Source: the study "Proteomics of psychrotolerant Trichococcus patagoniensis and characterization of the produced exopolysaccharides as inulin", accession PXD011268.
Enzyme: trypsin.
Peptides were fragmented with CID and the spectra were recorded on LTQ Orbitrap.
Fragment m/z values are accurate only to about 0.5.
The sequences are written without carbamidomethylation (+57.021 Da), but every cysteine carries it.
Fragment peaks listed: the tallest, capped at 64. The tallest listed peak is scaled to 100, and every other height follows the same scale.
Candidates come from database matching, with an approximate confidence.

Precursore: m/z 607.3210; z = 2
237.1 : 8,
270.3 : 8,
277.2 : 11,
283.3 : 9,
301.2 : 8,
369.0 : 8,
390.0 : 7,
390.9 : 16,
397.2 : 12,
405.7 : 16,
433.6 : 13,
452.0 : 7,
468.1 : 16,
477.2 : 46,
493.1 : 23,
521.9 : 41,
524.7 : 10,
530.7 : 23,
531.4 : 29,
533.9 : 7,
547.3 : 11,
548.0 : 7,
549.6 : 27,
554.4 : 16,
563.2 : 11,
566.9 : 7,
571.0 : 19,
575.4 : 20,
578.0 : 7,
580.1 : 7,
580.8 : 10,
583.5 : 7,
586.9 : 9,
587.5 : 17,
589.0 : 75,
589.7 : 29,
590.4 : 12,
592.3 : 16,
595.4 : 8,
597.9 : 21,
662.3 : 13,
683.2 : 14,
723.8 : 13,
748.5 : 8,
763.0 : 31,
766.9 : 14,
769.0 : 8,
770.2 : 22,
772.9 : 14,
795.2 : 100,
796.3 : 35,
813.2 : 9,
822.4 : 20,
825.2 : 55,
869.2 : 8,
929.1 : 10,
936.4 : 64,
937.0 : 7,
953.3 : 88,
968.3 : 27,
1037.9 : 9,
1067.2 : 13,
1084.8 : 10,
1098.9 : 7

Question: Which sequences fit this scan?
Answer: FIQM(+15.99)FADVVK (0.98)

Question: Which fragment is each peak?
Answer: y8++ 477.2, y5 531.4, y9++ 533.9, b5 683.2, y7 825.2, b7 869.2, y8 953.3, b8 968.3, b9 1067.2

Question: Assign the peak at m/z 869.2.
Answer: The peak at m/z 869.2 comes from b7, that is, the first 7 residues (FIQMFAD), charge 1+.

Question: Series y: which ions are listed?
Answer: y5, y7, y8 and y9.

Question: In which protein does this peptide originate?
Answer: Pyruvate, phosphate dikinase (C8U37_10580, A0A2T5IMY6), residues 137 to 146.

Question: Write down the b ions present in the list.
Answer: b5, b7, b8 and b9.